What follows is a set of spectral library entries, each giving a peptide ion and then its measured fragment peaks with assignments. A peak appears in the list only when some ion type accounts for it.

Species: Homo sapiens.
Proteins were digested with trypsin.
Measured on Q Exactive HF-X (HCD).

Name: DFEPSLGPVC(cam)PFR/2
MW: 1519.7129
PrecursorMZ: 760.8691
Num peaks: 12
235.1077 912 a2
263.1032 549 b2
314.1353 140 int(EPS)
392.1453 135 b3
419.2408 251 y3
565.2960 704 y10^2
579.2717 212 y4
775.3996 474 y6
832.4153 999 y7
945.4926 353 y8
1032.5233 144 y9
1129.5873 822 y10
Estimated confidence: 0.99

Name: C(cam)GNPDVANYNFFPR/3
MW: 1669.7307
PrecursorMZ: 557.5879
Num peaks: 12
120.0818 793 imm(F)
136.0764 999 imm(Y)
175.1203 629 y1
272.1738 515 y2
332.1054 513 b3
419.2436 330 y3
544.1856 558 b5
566.3107 611 y4
626.2297 353 b6-NH3
680.3569 586 y5
843.4225 265 y6
957.4681 238 y7
Estimated confidence: 0.99